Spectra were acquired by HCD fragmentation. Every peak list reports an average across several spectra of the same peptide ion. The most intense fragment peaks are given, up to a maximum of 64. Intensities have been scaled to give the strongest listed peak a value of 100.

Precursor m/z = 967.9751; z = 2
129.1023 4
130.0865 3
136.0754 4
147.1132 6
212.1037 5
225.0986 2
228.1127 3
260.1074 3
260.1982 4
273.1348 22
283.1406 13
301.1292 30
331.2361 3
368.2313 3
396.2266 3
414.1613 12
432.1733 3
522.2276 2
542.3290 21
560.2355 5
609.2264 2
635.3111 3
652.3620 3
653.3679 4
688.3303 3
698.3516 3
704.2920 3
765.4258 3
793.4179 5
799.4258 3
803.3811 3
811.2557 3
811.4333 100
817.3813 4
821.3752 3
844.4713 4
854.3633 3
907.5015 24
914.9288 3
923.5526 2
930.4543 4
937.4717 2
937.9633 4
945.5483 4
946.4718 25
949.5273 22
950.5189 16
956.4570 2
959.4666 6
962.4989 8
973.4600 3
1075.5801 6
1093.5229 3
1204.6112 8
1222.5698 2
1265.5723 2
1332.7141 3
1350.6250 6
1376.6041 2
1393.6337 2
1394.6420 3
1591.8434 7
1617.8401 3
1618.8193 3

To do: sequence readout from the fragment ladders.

Precursor record: m/z 967.9751 | charge 2+ | neutral mass 1933.936 Da.

y series, read from the C-terminus, beginning at water plus a proton (19.018):
y1 147.1132: +128.0954 = K
y2 260.1982: +113.0850 = L/I
y3 331.2361: +71.0379 = A
y5 542.3290: +211.0929 = maybe N + P; order not shown
y7 799.4258: +257.0968 = maybe A + W, or E + Q; order not shown
y8 962.4989: +163.0731 = Y
y9 1075.5801: +113.0812 = L/I
y10 1204.6112: +129.0311 = E
y11 1332.7141: +128.1029 = K
MH+ minus the last y ion: 602.23 = a stretch of undetermined residues

Stepping through the b ions from the N-terminus, beginning from a proton (1.007):
b2 301.1292: +300.1219 = maybe H + Y, or N + W; order not shown
b ion 973.4600: +672.3308 = a stretch of undetermined residues
b ion 1265.5723: +292.1123 = maybe E + Y; order not shown
b ion 1393.6337: +128.0614 = Q

From b 301.1292, y 1332.7141 and the neutral mass: 302.11 = a stretch of undetermined residues
From b 1265.5723, y 799.4258 and the neutral mass: 129.05 = E

What the steps support is (300.1219 Da)(302.11 Da)KELYEQ(211.0929 Da)ALK; they leave the rest open. Leu and Ile weigh the same, so both are written L.

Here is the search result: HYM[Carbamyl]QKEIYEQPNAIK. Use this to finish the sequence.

Gap 300.1219 -> HY (300.122)
Gap 302.11 -> M[Carbamyl]Q (302.105)
Gap 211.0929 -> PN (211.096)
Its calculated mass is 1933.936 Da, and the precursor gives 1933.936.

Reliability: near certain, 99%
Marked peaks:
301.13: b(2)
273.13: a(2)
542.33: y(5)
283.14: int PNA
962.50: y(8)
1204.61: y(10)
959.47: p-NH3++
147.11: y(1)
1075.58: y(9)
129.10: y(1)-H2O
653.37: y(6)-NH3
260.20: y(2)
136.08: immonium Y
396.23: int PNAI
1332.71: y(11)
130.09: y(1)-NH3
973.46: b(7)
331.24: y(3)
799.43: y(7)
1394.64: b(10) M+1
1376.60: b(10)-NH3
1265.57: b(9)
1393.63: b(10)